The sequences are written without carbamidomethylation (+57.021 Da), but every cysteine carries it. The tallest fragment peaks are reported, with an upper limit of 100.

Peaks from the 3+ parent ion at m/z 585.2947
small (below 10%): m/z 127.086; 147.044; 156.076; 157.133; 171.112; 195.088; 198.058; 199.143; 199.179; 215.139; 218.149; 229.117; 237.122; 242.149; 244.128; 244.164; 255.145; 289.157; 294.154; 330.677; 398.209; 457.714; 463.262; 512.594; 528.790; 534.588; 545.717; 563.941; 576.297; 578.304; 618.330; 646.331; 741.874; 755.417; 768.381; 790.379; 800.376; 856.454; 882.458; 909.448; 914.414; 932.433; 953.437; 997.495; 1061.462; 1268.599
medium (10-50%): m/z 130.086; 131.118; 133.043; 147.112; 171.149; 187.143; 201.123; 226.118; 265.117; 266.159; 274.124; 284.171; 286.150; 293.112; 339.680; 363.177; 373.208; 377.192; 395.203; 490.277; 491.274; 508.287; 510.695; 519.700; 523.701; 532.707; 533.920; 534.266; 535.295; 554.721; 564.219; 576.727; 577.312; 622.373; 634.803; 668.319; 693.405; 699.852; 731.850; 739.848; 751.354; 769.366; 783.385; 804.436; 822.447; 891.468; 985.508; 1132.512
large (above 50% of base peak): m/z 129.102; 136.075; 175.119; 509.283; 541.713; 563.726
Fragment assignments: 147.112 [y1] | 284.171 [y2] | 509.283 [y4] | 255.145 [y4 2+] | 622.373 [y5] | 693.405 [y6] | 822.447 [y7] | 985.508 [y8] | 195.088 [b2] | 294.154 [b3] | 395.203 [b4] | 508.287 [b5] | 668.319 [b6] | 769.366 [b7] | 932.433 [b8] | 1061.462 [b9] | 1132.512 [b10] | 129.102 [y1-H2O] | 130.086 [y1-NH3] | 491.274 [y4-H2O] | 804.436 [y7-H2O] | 377.192 [b4-H2O] | 490.277 [b5-H2O] | 751.354 [b7-H2O] | 914.414 [b8-H2O] | 457.714 [b8-H2O 2+] | 266.159 [a3] | 363.177 [internal PQH] | 133.043 [Imm-C(cam)] | 136.075 [Imm-Y]
Best candidate: HGVTICTYEALPQHK 99%
Error: +0.3 ppm; Share of listed intensity explained: 42%; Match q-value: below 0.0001; From protein: PITH domain-containing protein (A0A7M7QQ03); Protein positions: 173-187; Organism: Nasonia vitripennis; Observed mass: 1752.862 Da

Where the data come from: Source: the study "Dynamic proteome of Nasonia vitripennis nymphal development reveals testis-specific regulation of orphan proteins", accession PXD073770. The sample is from Nasonia vitripennis. The proteins underwent trypsin digestion. Instrument: Q Exactive HF.